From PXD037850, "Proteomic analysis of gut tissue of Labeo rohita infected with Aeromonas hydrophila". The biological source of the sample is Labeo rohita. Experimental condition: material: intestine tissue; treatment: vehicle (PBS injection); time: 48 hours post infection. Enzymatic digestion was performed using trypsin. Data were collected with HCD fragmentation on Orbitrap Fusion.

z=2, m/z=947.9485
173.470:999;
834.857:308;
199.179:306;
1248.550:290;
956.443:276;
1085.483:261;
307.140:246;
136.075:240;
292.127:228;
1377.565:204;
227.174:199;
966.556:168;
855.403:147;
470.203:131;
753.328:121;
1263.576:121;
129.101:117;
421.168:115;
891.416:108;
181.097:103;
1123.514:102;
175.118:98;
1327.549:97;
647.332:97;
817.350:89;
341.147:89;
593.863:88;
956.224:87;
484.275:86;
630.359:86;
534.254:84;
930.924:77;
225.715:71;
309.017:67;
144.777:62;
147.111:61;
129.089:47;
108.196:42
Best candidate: LIYQEYETGKEAYC[Carbamidomethyl]K (firm)
Modifications: carbamidomethylation on C14
Backbone bonds with an ion: 9 of 14
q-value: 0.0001
Observed mass: 1893.882 Da
Identified fragments: 147.111 y1, 307.140 y2, 470.203 y3, 855.403 y7, 956.443 y8, 1085.483 y9, 1248.550 y10, 753.328 y12^2, 834.857 y13^2, 227.174 b2, 647.332 b5, 129.101 y1-H2O, 199.179 a2, 292.127 internal-YQ, 421.168 internal-YQE, 534.254 internal-IYQE, 136.075 imm(Y)